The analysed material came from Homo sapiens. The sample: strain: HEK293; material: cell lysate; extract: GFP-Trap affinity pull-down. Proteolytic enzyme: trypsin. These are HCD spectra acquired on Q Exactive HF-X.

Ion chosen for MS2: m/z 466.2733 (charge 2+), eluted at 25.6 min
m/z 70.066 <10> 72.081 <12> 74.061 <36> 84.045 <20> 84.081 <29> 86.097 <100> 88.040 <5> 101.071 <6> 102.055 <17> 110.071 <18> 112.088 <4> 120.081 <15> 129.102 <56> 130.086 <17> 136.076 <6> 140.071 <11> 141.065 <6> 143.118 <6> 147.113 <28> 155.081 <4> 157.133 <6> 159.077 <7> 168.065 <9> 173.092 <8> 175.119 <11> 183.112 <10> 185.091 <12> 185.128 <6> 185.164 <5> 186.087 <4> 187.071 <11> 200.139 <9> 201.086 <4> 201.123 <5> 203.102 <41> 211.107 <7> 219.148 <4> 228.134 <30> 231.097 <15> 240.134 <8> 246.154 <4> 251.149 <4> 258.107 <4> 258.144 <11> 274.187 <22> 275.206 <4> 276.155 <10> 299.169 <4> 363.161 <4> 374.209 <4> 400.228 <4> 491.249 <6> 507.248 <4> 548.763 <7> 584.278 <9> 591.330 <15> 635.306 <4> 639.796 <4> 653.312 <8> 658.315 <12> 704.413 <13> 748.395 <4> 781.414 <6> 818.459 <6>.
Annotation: imm L/I (86.097) | y1-H2O (129.102) | b2 (228.134) | imm K-NH3 (84.081) | y1 (147.113) | y1-NH3 (130.086) | y5 (591.330) | y6 (704.413) | a2 (200.139) | b2-NH3 (211.107) | y7 (818.459) | y2 (275.206) | internal-NIA (299.169)
Ranked matches:
1) LNIANMKK	confident, 99%
Chemical formula: C40H74N12O11S
Calculated mass: 930.5321 Da
Protein match: Adaptin ear-binding coat-associated protein 2 (NECAP2, Q9NVZ3)
Protein's organism: Homo sapiens
Stretches of unproven order: A4-M6